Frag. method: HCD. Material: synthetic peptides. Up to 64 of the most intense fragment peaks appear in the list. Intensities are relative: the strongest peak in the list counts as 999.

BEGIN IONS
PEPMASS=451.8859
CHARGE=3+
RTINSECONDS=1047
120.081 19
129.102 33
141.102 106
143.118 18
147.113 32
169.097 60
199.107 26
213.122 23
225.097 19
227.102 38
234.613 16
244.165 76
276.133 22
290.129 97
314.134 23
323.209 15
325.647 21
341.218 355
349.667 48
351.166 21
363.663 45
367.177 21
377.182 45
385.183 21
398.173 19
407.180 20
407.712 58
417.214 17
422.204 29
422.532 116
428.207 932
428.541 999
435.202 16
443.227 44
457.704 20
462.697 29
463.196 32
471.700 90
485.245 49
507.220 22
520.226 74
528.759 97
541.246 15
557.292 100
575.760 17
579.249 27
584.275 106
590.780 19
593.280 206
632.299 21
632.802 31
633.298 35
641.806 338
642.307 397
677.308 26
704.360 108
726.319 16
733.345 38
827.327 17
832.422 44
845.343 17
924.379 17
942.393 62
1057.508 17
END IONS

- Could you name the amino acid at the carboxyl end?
  Lysine, written K.

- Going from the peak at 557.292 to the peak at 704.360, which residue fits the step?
  A gap of 147.068 fits phenylalanine (F), residue mass 147.068.

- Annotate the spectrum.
  428.541 y11+++ isotope
428.207 y11+++
642.307 y11++ isotope
341.218 y3
641.806 y11++
593.280 y10++
704.360 y6
584.275 y10-H2O++
141.102 a2
557.292 y5
528.759 y9++
244.165 y2
169.097 b2
407.712 y7-H2O++
485.245 y8++
832.422 y7
633.298 y11-NH3++
129.102 y1-H2O
147.113 y1
632.802 y11-H2O++
579.249 PESHQ internal
314.134 PES internal
507.220 b9++
325.647 b6++
120.081 imm(F)
726.319 PESHQF internal
323.209 y3-H2O

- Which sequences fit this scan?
  APESHQFSEPPK, 99%